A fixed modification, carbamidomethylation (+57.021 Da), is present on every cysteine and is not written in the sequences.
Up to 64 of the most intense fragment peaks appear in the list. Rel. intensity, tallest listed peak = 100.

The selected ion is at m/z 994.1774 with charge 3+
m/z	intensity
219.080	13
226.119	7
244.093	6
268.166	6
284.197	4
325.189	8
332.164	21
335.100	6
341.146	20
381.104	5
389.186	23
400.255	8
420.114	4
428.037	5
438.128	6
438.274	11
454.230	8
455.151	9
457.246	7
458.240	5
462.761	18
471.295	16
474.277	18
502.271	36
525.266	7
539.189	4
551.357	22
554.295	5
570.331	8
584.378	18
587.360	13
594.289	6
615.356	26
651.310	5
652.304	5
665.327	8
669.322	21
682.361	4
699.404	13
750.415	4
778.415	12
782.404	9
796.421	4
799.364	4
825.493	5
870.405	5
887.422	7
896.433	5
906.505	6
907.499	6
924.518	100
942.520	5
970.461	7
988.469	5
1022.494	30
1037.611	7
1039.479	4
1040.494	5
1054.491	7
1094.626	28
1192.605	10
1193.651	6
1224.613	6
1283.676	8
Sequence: M(ox)ALGILPLGTANDFATSVGIPQDLAS(ph)ALK
Confidence in the match: secure
Not ruled out: none in contention
Modifications: oxidation on M1 and phosphorylation on S26
Precursor mass error: +2.5 ppm
Share of listed intensity explained: 72%
Bonds covered: 10 of 28
What each peak is: b(2) 219.08 | internal PQ 226.12 | internal QD 244.09 | b(3)-CH4SO 268.17 | internal LGI 284.20 | b(4)-CH4SO 325.19 | b(3) 332.16 | internal PQD 341.15 | b(4) 389.19 | y(4)-H3PO4 400.26 | b(5)-CH4SO 438.27 | internal IPQD 454.23 | y(9)-H3PO4(2+) 462.76 | y(5)-H3PO4 471.30 | a(5) 474.28 | b(5) 502.27 | internal PQDLA 525.27 | b(6)-CH4SO 551.36 | internal PLGTAN 554.30 | y(6)-H3PO4 584.38 | a(6) 587.36 | b(6) 615.36 | y(6)-NH3 665.33 | y(6) 682.36 | y(7)-H3PO4 699.40 | b(8) 825.49 | y(9)-H3PO4 924.52 | y(9) 1022.49 | y(10)-H3PO4 1037.61 | y(11)-H3PO4 1094.63 | y(11) 1192.61 | b(13) 1283.68

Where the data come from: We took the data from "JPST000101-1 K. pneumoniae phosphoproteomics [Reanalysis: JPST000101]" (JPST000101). Sample: Klebsiella pneumoniae. Bacterial proteins digested, phosphopeptides enriched, analysed by LC-MS/MS on a TripleTOF 5600. Sample details: extract: phosphopeptide enrichment. Protein digestion was performed with trypsin. Spectrometer: TripleTOF 5600.